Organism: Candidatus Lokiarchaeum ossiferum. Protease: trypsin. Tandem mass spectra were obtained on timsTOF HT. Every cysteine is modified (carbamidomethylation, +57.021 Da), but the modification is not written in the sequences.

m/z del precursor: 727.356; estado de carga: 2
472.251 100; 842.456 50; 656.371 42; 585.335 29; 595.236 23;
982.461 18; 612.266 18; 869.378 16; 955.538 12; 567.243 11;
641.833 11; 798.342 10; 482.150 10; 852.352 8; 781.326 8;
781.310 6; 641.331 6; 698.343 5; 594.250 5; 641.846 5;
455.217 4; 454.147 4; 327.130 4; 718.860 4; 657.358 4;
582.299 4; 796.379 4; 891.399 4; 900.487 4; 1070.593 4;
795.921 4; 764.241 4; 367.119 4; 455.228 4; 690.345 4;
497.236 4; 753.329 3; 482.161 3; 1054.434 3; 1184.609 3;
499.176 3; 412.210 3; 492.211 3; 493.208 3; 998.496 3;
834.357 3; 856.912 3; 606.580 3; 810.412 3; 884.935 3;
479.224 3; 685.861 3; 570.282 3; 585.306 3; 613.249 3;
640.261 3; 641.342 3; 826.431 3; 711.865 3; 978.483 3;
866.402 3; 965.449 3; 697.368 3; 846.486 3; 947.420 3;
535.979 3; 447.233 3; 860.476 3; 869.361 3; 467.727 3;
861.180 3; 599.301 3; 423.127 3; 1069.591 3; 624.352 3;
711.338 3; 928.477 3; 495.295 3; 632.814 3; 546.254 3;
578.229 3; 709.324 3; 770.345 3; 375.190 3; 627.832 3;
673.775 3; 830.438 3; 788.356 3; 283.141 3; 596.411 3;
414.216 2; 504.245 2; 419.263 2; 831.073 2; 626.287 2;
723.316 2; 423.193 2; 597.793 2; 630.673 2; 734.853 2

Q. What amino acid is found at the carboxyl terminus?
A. That is lysine (K).

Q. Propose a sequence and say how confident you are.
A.
1. DGPDNLWALPNNK (almost certain)

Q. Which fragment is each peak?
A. PDN internal (327.130), b4-H2O (367.119), NLW internal (414.216), y4-NH3 (455.228), y4 (472.251), b5-NH3 (482.150), b5 (499.176), y5 (585.335), b6-H2O (594.250), b6-NH3 (595.236), b6 (612.266), y11-NH3(2+) (632.814), y11(2+) (641.331), y6 (656.371), a7 (770.345), b7-NH3 (781.310), b7 (798.342), y7 (842.456), b8-NH3 (852.352), b8 (869.378), y8 (955.538), b9-NH3 (965.449), b9 (982.461), y9 (1069.591), y10 (1184.609)

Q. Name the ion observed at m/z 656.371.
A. mz=656.371; ion=y6; description=the last 6 residues (ALPNNK), charge 1+

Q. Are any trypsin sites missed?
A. Count: 0.